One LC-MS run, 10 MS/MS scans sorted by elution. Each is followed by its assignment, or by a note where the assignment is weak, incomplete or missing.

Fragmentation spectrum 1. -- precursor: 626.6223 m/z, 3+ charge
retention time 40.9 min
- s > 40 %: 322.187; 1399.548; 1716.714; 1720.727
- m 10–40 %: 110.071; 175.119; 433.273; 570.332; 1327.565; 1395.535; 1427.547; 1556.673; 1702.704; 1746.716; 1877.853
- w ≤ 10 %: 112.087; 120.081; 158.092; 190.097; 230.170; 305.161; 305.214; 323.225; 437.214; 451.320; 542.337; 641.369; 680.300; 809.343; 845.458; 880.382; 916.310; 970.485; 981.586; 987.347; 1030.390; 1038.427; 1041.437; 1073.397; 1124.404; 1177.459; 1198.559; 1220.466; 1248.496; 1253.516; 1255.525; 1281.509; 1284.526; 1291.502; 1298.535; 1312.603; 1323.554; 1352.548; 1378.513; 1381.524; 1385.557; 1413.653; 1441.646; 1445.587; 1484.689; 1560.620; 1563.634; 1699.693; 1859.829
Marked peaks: no ion series assigned
First choice: unknown

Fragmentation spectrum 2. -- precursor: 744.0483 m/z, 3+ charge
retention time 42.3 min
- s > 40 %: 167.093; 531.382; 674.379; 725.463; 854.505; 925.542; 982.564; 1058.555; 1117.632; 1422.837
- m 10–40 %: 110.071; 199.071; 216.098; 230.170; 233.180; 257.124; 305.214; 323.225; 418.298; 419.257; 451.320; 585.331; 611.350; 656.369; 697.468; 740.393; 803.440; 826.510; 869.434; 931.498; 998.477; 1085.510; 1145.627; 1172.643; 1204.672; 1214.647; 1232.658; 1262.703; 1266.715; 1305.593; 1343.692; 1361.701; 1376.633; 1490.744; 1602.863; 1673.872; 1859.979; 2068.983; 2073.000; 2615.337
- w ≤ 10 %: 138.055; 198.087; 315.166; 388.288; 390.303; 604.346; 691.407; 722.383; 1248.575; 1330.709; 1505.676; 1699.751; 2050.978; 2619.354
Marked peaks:
- 451.320: y1+
- 611.350: y2+
- 740.393: y3+
- 869.434: y4+
- 998.477: y5+
- 1085.510: y6+
- 1248.575: y7+
- 1305.593: y8+
- 1376.633: y9+
- 1505.676: y10+
- 1699.751: y11+
- 418.298: b1+
- 531.382: b2+
- 725.463: b3+
- 854.505: b4+
- 925.542: b5+
- 982.564: b6+
- 1145.627: b7+
- 1232.658: b8+
- 1361.701: b9+
- 1490.744: b10+
- 722.383: y3-H2O+
- 1214.647: b8-H2O+
- 1343.692: b9-H2O+
- 390.303: a1+
- 697.468: a3+
- 826.510: a4+
- 1117.632: a7+
- 110.071: immonium H
- 305.214: intact tag
First choice: (+304.21)-IIH(+57.02)EAGYSEEEC(+57.02)K(+304.21)
Confidence: fairly high
Theoretical neutral mass: 2229.1233 Da; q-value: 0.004

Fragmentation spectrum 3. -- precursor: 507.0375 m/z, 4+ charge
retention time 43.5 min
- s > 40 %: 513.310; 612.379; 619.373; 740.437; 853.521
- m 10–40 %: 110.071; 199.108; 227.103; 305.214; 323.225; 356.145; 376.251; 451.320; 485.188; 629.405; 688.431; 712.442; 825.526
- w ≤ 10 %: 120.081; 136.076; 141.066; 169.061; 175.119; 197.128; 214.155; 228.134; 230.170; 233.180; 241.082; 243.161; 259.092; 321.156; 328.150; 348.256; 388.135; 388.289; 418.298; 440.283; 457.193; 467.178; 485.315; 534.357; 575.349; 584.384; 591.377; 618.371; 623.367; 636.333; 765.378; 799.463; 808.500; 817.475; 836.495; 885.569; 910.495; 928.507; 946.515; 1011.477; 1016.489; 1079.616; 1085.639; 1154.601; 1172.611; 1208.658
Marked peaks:
- 451.320: y1+
- 591.377: y3+
- 688.431: y4+
- 817.475: y5+
- 946.515: y6+
- 1172.611: y8+
- 376.251: b1+
- 513.310: b2+
- 612.379: b3+
- 740.437: b4+
- 853.521: b5+
- 1079.616: b7+
- 1208.658: b8+
- 799.463: y5-H2O+
- 928.507: y6-H2O+
- 1154.601: y8-H2O+
- 836.495: b5-NH3+
- 348.256: a1+
- 485.315: a2+
- 584.384: a3+
- 712.442: a4+
- 825.526: a5+
- 141.066: int T(-18.01)G
- 199.108: int PE-CO
- 227.103: int PE
- 228.134: int VQ
- 241.082: int EE-H2O
- 259.092: int EE
- 356.145: int PEE
- 388.135: int EEE
- 485.188: int PEEE
- 110.071: immonium H
- 305.214: intact tag
First choice: (+304.21)-AHVQIPEEEPT(-18.01)GK(+304.21)
Confidence: fairly high
Theoretical neutral mass: 2024.1188 Da; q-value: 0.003

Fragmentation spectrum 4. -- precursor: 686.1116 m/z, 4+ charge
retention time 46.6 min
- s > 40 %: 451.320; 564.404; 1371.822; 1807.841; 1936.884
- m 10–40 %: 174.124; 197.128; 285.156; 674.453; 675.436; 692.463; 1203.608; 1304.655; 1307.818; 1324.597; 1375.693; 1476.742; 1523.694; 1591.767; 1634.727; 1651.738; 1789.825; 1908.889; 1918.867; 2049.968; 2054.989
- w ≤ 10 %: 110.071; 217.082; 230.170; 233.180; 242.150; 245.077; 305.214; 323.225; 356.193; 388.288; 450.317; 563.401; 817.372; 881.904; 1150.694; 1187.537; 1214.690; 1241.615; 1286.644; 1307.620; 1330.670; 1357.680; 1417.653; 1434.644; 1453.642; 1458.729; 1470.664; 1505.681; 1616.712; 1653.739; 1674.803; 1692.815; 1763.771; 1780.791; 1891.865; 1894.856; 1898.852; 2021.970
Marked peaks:
- 451.320: y1+
- 564.404: y2+
- 692.463: y3+
- 1203.608: b7+
- 1304.655: b8+
- 1375.693: b9+
- 1476.742: b10+
- 1591.767: b11+
- 1692.815: b12+
- 1807.841: b13+
- 1936.884: b14+
- 2049.968: b15+
- 674.453: y3-H2O+
- 675.436: y3-NH3+
- 1286.644: b8-H2O+
- 1357.680: b9-H2O+
- 1458.729: b10-H2O+
- 1674.803: b12-H2O+
- 1789.825: b13-H2O+
- 1918.867: b14-H2O+
- 1908.889: a14+
- 2021.970: a15+
- 217.082: int TD
- 242.150: int LQ
- 245.077: int DE
- 110.071: immonium H
- 305.214: intact tag
First choice: (+304.21)-VQAQH(+57.02)DYTATDTDELQLK(+304.21)
Confidence: medium

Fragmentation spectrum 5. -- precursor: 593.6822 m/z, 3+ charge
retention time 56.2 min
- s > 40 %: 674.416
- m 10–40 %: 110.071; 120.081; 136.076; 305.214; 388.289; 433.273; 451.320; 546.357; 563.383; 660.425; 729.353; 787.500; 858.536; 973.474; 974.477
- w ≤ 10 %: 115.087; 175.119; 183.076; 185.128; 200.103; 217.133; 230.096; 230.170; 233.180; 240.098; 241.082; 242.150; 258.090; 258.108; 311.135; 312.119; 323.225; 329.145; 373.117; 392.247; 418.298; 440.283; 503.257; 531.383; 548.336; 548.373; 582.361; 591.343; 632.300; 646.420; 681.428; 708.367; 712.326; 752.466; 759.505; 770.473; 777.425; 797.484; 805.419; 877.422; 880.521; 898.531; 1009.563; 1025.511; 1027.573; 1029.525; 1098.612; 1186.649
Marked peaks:
- 451.320: y1+
- 582.361: y2+
- 681.428: y3+
- 752.466: y4+
- 418.298: b1+
- 531.383: b2+
- 660.425: b3+
- 797.484: b4+
- 898.531: b5+
- 1027.573: b6+
- 1098.612: b7+
- 880.521: b5-H2O+
- 1009.563: b6-H2O+
- 110.071: immonium H
- 305.214: intact tag
First choice: (+304.21)-LLEHTEAVMK(+304.21)
Confidence: high
Theoretical neutral mass: 1778.0257 Da; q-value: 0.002

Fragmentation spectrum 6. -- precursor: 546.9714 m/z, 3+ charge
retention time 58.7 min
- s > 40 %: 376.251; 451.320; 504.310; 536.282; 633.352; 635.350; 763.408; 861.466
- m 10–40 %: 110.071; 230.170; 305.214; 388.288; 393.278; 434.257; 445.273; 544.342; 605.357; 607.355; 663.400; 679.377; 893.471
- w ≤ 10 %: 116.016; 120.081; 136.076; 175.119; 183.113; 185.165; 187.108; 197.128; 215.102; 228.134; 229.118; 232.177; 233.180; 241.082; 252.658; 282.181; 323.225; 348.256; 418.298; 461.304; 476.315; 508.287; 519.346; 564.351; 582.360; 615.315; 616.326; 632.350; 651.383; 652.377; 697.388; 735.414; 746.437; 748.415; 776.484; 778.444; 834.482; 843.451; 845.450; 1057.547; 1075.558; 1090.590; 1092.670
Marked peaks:
- 451.320: y1+
- 582.360: y2+
- 679.377: y3+
- 778.444: y4+
- 893.471: y5+
- 376.251: b1+
- 504.310: b2+
- 633.352: b3+
- 746.437: b4+
- 861.466: b5+
- 1057.547: b7+
- 564.351: y2-H2O+
- 616.326: b3-NH3+
- 843.451: b5-H2O+
- 348.256: a1+
- 476.315: a2+
- 605.357: a3+
- 187.108: int DV-CO
- 215.102: int DV
- 229.118: int LD
- 305.214: intact tag
First choice: (+304.21)-AQELDVD(-18.01)MK(+304.21)
Confidence: fairly high
Theoretical neutral mass: 1637.8944 Da; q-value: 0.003

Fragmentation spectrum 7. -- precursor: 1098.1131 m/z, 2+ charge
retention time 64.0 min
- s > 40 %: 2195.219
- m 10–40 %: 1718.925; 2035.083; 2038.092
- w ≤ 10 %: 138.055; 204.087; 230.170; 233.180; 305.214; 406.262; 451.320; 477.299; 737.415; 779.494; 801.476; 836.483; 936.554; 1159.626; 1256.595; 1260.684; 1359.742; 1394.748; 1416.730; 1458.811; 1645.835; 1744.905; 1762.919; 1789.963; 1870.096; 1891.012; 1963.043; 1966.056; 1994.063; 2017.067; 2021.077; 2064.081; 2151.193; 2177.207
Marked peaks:
- 451.320: y1+
- 779.494: y4+
- 1159.626: y8+
- 1260.684: y9+
- 1359.742: y10+
- 1458.811: y11+
- 1718.925: y13+
- 1789.963: y14+
- 406.262: b1+
- 477.299: b2+
- 737.415: b4+
- 836.483: b5+
- 1416.730: b11+
- 1645.835: b13+
- 1744.905: b14+
- 2195.219: parent+
- 305.214: intact tag
First choice: (+304.21)-TAPYVVTGSVDQTVK(+304.21) with a sodium ion in place of a proton (+21.982 Da) (unlocalised)
Confidence: fairly high

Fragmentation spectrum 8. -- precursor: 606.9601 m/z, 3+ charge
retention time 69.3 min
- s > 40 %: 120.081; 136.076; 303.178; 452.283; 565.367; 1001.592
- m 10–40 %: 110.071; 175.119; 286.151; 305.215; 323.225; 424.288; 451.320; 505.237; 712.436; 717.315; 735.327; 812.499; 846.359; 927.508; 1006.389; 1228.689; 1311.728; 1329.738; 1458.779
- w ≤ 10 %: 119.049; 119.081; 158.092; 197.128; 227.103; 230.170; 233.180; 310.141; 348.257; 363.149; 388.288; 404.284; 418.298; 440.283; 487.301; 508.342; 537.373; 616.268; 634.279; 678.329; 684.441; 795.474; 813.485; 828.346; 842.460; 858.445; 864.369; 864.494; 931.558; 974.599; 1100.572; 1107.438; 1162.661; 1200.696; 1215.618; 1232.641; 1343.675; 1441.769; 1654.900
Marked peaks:
- 175.119: y1+
- 303.178: y2+
- 505.237: y4+
- 634.279: y5+
- 735.327: y6+
- 846.359: y7+
- 1006.389: y8+
- 1107.438: y9+
- 452.283: b1+
- 565.367: b2+
- 712.436: b3+
- 813.485: b4+
- 158.092: y1-NH3+
- 286.151: y2-NH3+
- 616.268: y5-H2O+
- 717.315: y6-H2O+
- 828.346: y7-H2O+
- 795.474: b4-H2O+
- 424.288: a1+
- 537.373: a2+
- 684.441: a3+
- 120.081: immonium F
- 305.215: intact tag
First choice: (+304.21)-FLFTC(+57.02)E(-18.01)TESDQR
Confidence: medium
Alternative assignments: (+304.21)-FLFTC(+57.02)ET(-18.01)ESDQR (very low)

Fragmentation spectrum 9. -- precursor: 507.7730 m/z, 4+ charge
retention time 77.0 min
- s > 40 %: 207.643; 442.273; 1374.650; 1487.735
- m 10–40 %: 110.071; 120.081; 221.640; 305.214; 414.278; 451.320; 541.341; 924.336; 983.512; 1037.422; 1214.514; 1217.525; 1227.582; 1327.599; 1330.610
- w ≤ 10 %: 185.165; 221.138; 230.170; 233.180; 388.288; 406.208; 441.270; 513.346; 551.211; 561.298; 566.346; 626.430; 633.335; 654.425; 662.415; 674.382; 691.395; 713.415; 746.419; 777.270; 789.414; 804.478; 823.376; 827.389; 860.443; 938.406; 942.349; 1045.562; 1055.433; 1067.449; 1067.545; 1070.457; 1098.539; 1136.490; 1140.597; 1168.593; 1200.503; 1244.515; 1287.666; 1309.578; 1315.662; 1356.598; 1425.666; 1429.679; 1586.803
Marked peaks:
- 451.320: y1+
- 566.346: y2+
- 713.415: y3+
- 1098.539: y6+
- 1227.582: y7+
- 1374.650: y8+
- 1487.735: y9+
- 1586.803: y10+
- 442.273: b1+
- 221.640: b1++
- 541.341: b2+
- 654.425: b3+
- 1067.545: b6+
- 1168.593: b7+
- 1315.662: b8+
- 414.278: a1+
- 513.346: a2+
- 626.430: a3+
- 1140.597: a7+
- 1287.666: a8+
- 110.071: immonium H
- 120.081: immonium F
- 305.214: intact tag
First choice: (+304.21)-HVLFEDTFFDK(+304.21), carrying a sodium ion in place of a proton (+21.982 Da) at an undetermined site
Confidence: fairly high

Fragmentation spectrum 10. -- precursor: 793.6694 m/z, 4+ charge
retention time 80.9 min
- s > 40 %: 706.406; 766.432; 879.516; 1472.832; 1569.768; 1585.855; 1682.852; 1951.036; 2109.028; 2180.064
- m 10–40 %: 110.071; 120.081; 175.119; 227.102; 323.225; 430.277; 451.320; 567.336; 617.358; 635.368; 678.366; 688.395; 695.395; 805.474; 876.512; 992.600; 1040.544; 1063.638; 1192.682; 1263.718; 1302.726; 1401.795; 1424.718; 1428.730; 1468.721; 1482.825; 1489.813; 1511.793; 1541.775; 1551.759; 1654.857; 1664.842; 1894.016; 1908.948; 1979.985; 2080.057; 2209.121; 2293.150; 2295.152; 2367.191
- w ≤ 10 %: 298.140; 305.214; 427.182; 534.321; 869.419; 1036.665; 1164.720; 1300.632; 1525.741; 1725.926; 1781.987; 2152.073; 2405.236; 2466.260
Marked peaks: no ion series assigned
First choice: none found

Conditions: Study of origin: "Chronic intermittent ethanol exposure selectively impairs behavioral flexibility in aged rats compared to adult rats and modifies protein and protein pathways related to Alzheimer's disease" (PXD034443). Material from Rattus norvegicus was analysed. Sample details: material: hippocampus; time: aged (70 weeks old at start); tmt mix: ethanol gavage and water gavage rats; fraction: 17. Proteins were proteolysed with trypsin. The mass spectrometer used for acquisition was Q Exactive HF.